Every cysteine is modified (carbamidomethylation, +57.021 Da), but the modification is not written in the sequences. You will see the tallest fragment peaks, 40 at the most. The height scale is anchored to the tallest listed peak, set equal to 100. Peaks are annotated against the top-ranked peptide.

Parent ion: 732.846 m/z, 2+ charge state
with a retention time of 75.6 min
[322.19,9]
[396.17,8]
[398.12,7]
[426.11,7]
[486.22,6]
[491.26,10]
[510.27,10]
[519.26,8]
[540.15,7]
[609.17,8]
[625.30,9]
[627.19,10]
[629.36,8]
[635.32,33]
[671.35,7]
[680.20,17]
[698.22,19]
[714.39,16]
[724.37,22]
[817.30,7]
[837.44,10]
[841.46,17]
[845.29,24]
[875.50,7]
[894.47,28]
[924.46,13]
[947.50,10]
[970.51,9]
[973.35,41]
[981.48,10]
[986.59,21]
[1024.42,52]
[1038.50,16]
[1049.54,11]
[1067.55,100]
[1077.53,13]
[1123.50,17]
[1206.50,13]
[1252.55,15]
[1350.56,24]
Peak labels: y2 (322.19), y5 (635.32), y9 (1024.42), y10 (1123.50), y11 (1252.55)
Candidate: LVEVGGCDPTDFR
Reliability: 90%
Modifications: only the fixed ones
Formula: C62H97N17O22S
Bonds covered: 5 of 12
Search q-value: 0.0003
Order not shown by the fragments: L1-V2, G5-D8, P9-D11, F12-R13

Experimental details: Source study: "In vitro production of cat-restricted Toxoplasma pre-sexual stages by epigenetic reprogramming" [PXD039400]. Species in the dataset: Homo sapiens and Toxoplasma gondii RH. Sample details: strain: RH AP2XII-1 mAID / AP2XI-2 mAID; material: infected human foreskin fibroblast cells; genotype: AP2XII-1 and AP2XI-2 conditional double knockdown (auxin-inducible degron); treatment: indole-3-acetic acid (AP2 depletion); time: 48 h; medium: DMEM with 10% fetal bovine serum. Digestion: trypsin. For these measurements the instrument was Q Exactive HF.